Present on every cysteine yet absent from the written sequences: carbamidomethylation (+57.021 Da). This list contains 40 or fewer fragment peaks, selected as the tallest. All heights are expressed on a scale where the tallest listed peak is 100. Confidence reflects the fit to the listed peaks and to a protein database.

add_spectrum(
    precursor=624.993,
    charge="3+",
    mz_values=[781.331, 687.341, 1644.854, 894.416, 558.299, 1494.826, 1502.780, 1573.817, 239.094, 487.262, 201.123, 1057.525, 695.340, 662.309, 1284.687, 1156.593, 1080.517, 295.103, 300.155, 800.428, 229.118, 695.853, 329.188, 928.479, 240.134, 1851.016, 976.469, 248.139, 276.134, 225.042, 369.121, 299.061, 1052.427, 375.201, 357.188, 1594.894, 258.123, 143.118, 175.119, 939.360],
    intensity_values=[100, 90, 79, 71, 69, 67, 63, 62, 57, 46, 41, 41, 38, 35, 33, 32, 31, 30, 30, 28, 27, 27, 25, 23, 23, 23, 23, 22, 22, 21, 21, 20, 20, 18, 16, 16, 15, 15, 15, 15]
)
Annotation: [(175.119, "y1 +R"), (375.201, "y3 +AE"), (662.309, "y6 +GET"), (976.469, "y9 +NSL"), (1502.780, "y14"), (1573.817, "y15 +A"), (1644.854, "y16 +A"), (229.118, "b2 +DL"), (300.155, "b3 +A"), (357.188, "y3-H2O"), (1057.525, "y10-H2O"), (201.123, "a2")]
Candidate: DLAALGDK[Methyl]VNSLGETAER - 30% / DLAALGD[Methyl]KVNSLGETAER - 5%
Same sequence; the site is what is uncertain.

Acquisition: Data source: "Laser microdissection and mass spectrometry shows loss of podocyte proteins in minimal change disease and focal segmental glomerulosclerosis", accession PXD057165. Organism(s): Homo sapiens. Recorded for this sample: material: kidney glomeruli (laser-microdissected, FFPE biopsy); clinical group: membranous nephropathy. The proteins were cleaved with trypsin. Analysis was carried out on Q Exactive.